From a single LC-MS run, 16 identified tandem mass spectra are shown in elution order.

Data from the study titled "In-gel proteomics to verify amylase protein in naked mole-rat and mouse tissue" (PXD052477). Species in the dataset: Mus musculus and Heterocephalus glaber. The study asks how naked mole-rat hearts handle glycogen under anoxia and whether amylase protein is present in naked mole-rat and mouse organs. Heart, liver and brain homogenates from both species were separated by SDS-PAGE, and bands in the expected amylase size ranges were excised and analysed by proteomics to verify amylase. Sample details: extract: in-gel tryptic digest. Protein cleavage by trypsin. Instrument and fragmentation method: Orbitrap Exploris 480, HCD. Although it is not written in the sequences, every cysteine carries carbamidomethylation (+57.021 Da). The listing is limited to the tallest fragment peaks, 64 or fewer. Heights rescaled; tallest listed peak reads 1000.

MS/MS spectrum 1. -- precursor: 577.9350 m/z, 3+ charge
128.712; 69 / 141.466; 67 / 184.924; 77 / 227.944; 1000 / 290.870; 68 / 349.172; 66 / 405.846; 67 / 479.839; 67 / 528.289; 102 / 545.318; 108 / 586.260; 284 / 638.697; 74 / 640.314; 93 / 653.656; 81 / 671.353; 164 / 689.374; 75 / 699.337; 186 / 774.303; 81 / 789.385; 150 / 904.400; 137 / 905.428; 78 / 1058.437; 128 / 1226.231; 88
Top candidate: ERNEGLEDDEQNRK
Match probability: 90%
Modified residues: none; Bonds covered: 6 of 13; Precursor neutral mass: 1730.783 Da
Labelled peaks:
* 528.289 = y4-NH3
* 545.318 = y4
* 586.260 = b5
* 699.337 = b6
* 789.385 = y6
* 904.400 = y7
* 1058.437 = b9

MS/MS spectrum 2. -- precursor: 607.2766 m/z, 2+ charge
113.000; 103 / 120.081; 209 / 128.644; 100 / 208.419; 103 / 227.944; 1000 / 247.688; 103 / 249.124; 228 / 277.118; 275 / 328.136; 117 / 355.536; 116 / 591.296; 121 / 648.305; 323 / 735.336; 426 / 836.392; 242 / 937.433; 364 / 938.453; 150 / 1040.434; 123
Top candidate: FETTSGGGGGTSR
Match probability: 90%
Modified residues: none; Bonds covered: 4 of 12; Precursor neutral mass: 1212.539 Da
Labelled peaks:
* 120.081 = immonium F
* 249.124 = a2
* 277.118 = b2
* 648.305 = y8
* 735.336 = y9
* 836.392 = y10
* 937.433 = y11

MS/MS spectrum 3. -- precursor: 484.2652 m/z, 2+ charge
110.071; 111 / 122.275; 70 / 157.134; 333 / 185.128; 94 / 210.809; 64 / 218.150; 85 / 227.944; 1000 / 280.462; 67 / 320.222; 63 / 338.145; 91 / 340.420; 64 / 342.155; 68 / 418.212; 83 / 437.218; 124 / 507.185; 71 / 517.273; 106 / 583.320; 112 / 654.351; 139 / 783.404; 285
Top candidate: ALEAHVEAK
Match probability: 99%
Modified residues: none; Bonds covered: 4 of 8; Precursor neutral mass: 966.516 Da
Labelled peaks:
* 110.071 = immonium H
* 157.134 = a2
* 185.128 = b2
* 218.150 = y2
* 338.145 = internal-EAH
* 583.320 = y5
* 654.351 = y6
* 783.404 = y7

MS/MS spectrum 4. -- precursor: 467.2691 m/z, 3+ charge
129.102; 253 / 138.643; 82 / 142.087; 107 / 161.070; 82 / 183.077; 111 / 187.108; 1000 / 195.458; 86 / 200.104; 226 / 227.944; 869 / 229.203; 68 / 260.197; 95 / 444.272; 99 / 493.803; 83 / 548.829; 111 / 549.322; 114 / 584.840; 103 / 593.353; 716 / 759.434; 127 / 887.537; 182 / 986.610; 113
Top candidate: DVAQVKQENKLK
Match probability: 90%
Modified residues: none; Bonds covered: 5 of 11; Precursor neutral mass: 1398.785 Da
Labelled peaks:
* 129.102 = y1-H2O
* 187.108 = a2
* 200.104 = internal-AQ
* 260.197 = y2
* 444.272 = y7²⁺
* 493.803 = y8²⁺
* 548.829 = y9-H2O²⁺
* 549.322 = y9-NH3²⁺
* 584.840 = y10-NH3²⁺
* 593.353 = y10²⁺
* 759.434 = y6
* 887.537 = y7
* 986.610 = y8

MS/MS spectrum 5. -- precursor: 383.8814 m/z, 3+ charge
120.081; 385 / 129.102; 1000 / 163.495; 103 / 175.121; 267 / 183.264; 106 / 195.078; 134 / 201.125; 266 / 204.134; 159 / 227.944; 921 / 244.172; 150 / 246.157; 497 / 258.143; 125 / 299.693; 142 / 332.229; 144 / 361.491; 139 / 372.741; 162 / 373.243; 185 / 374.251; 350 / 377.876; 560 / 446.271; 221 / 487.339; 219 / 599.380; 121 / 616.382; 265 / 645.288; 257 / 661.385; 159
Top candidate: EEFKELKAR
Match probability: 99%
Modified residues: none; Bonds covered: 7 of 8; Precursor neutral mass: 1148.622 Da
Labelled peaks:
* 120.081 = immonium F
* 175.121 = y1
* 244.172 = y4²⁺
* 246.157 = y2
* 299.693 = y5-H2O²⁺
* 372.741 = y6²⁺
* 374.251 = y3
* 377.876 = parent-H2O³⁺
* 446.271 = y7²⁺
* 487.339 = y4
* 616.382 = y5
* 645.288 = b5-H2O

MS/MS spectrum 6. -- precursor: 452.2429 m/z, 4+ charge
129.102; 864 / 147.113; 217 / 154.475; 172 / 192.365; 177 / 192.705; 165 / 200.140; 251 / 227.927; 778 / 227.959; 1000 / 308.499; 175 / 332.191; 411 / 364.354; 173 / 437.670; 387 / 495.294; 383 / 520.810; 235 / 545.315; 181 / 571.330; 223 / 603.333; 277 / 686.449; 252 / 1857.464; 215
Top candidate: AKTNADTDGM[Oxidation]VKIIGQK
Match probability: 90%
Modified residues: oxidation on M10; Bonds covered: 6 of 16; Precursor neutral mass: 1804.942 Da
Labelled peaks:
* 129.102 = y1-H2O
* 147.113 = y1
* 200.140 = b2
* 332.191 = y3
* 495.294 = y9²⁺
* 571.330 = y11-CH4SO²⁺
* 603.333 = y11²⁺
* 686.449 = y6

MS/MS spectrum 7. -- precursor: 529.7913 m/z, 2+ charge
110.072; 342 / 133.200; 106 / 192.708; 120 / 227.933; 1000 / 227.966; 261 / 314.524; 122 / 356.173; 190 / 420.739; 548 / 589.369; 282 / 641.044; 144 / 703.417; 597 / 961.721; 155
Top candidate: FAHNVITTR
Match probability: 90%
Modified residues: none; Bonds covered: 3 of 8; Precursor neutral mass: 1057.568 Da
Labelled peaks:
* 110.072 = immonium H
* 356.173 = b3
* 420.739 = y7²⁺
* 589.369 = y5
* 703.417 = y6

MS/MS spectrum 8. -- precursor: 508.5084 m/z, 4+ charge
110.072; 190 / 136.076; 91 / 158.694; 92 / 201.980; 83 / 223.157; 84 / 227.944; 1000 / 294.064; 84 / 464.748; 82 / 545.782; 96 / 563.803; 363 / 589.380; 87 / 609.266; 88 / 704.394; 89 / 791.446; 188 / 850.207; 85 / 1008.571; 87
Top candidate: NTEFYHIPTHSDASKKR
Match probability: 90%
Modified residues: none; Bonds covered: 5 of 16; Precursor neutral mass: 2030.004 Da
Labelled peaks:
* 110.072 = immonium H
* 136.076 = immonium Y
* 464.748 = y8²⁺
* 563.803 = y10²⁺
* 589.380 = y5
* 609.266 = internal-PTHSDA
* 704.394 = y6
* 791.446 = y7

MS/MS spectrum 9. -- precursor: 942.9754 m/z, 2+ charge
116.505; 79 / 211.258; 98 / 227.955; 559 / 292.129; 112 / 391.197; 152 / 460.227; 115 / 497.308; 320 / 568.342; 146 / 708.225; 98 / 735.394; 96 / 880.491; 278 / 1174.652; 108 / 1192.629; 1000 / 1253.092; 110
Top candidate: VYQSSQPGGTPSQAPGPVK
Match probability: 90%
Modified residues: none; Bonds covered: 5 of 18; Precursor neutral mass: 1883.936 Da
Labelled peaks:
* 292.129 = internal-YQ
* 391.197 = b3
* 497.308 = y5
* 568.342 = y6
* 880.491 = y9
* 1192.629 = y13

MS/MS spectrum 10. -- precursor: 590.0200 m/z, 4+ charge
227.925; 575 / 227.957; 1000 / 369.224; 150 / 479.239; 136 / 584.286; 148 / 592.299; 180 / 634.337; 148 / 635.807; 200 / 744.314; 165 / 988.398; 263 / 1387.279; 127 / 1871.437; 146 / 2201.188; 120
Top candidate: VRDEEDEDVSPEHWHQPPR
Match probability: 90%
Modified residues: none; Bonds covered: 7 of 18; Precursor neutral mass: 2356.051 Da
Labelled peaks:
* 369.224 = y3
* 479.239 = y7²⁺
* 592.299 = y9²⁺
* 634.337 = y5
* 635.807 = y10²⁺
* 744.314 = b6
* 988.398 = b8

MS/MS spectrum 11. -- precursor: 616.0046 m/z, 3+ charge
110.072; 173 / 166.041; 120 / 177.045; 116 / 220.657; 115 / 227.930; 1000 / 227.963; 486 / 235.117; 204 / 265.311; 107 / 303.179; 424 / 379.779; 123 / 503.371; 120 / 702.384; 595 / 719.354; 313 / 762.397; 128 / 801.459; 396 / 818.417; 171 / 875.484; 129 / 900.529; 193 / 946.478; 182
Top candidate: HPQVQEVQVVGVKDQR
Match probability: 90%
Modified residues: none; Bonds covered: 7 of 15; Precursor neutral mass: 1844.992 Da
Labelled peaks:
* 110.072 = immonium H
* 235.117 = b2
* 303.179 = y2
* 702.384 = y6
* 719.354 = b6
* 801.459 = y7
* 818.417 = b7
* 900.529 = y8
* 946.478 = b8

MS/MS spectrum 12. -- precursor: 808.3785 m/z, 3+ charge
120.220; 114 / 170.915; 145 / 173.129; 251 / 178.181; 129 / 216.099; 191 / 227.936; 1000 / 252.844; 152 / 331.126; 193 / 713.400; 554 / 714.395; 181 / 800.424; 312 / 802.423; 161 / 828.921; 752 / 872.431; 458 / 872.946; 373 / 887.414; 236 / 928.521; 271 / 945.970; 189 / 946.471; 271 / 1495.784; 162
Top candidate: SQDTTFSPSSEQAEKSPGPTVSR
Match probability: 90%
Modified residues: none; Bonds covered: 8 of 22; Precursor neutral mass: 2422.114 Da
Labelled peaks:
* 216.099 = b2
* 331.126 = b3
* 713.400 = y7
* 800.424 = y8
* 828.921 = y16²⁺
* 872.431 = y17²⁺
* 928.521 = y9
* 945.970 = y18²⁺
* 946.471 = y18²⁺ isotope

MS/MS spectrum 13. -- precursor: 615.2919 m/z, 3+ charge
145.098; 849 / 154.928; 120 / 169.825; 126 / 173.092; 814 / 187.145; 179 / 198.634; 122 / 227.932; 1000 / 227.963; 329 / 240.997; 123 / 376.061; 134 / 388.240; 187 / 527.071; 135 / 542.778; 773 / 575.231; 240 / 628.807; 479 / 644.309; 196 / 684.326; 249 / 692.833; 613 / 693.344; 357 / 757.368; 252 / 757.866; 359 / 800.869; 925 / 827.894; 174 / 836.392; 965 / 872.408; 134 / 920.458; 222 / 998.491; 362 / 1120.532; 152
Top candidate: TAASEQGDFYITGDRGR
Match probability: 90%
Modified residues: none; Bonds covered: 7 of 16; Precursor neutral mass: 1842.854 Da
Labelled peaks:
* 145.098 = a2
* 173.092 = b2
* 388.240 = y3
* 542.778 = y9²⁺
* 628.807 = y11²⁺
* 644.309 = y6-NH3
* 684.326 = y12-NH3²⁺
* 692.833 = y12²⁺
* 757.368 = y13²⁺
* 757.866 = y13²⁺ isotope
* 800.869 = y14²⁺
* 836.392 = y15²⁺
* 920.458 = y8-NH3

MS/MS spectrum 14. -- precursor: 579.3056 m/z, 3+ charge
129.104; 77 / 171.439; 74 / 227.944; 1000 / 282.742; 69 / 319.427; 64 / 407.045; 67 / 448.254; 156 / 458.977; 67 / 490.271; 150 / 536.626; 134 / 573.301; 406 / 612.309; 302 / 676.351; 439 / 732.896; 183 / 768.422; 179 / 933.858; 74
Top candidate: EAALKEDFLRDTATR
Match probability: 90%
Modified residues: none; Bonds covered: 6 of 14; Precursor neutral mass: 1734.895 Da
Labelled peaks:
* 448.254 = y4
* 490.271 = y8²⁺
* 573.301 = parent-H2O³⁺
* 612.309 = y10²⁺
* 676.351 = y11²⁺
* 732.896 = y12²⁺
* 768.422 = y13²⁺

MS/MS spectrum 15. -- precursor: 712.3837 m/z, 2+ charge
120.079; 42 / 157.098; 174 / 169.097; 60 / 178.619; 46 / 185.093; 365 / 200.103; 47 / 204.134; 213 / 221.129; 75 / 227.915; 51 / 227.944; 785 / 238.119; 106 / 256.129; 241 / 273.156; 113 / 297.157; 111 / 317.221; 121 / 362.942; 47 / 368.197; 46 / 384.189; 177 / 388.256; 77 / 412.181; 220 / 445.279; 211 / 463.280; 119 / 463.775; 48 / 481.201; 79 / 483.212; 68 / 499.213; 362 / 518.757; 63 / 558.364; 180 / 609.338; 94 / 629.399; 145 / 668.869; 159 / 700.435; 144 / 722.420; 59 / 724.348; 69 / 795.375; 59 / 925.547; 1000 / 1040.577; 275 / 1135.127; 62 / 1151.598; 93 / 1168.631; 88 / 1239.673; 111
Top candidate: SPAQDPQAALGALGK
Match probability: 99%
Modified residues: none; Bonds covered: 12 of 14; Precursor neutral mass: 1422.753 Da
Labelled peaks:
* 157.098 = a2
* 169.097 = internal-PA
* 185.093 = b2
* 200.103 = internal-AQ
* 204.134 = y2
* 238.119 = b3-H2O
* 256.129 = b3
* 297.157 = internal-PAQ
* 317.221 = y3
* 368.197 = internal-PQAA
* 384.189 = b4
* 388.256 = y4
* 412.181 = internal-PAQD
* 445.279 = y5
* 463.280 = y10²⁺
* 481.201 = b5-H2O
* 499.213 = b5
* 558.364 = y6
* 629.399 = y7
* 668.869 = y14²⁺
* 700.435 = y8
* 795.375 = b8
* 925.547 = y10
* 1040.577 = y11
* 1151.598 = y12-NH3
* 1168.631 = y12
* 1239.673 = y13

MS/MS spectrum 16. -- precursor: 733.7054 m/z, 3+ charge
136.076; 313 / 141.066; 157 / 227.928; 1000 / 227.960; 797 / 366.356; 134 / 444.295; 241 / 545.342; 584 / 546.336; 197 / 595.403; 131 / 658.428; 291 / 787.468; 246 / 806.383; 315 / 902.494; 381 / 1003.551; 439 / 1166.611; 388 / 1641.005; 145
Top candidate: NKYAVDDVQYTDEITGVLR
Match probability: 90%
Modified residues: none; Bonds covered: 8 of 18; Precursor neutral mass: 2198.094 Da
Labelled peaks:
* 136.076 = immonium Y
* 444.295 = y4
* 545.342 = y5
* 658.428 = y6
* 787.468 = y7
* 806.383 = b7
* 902.494 = y8
* 1003.551 = y9
* 1166.611 = y10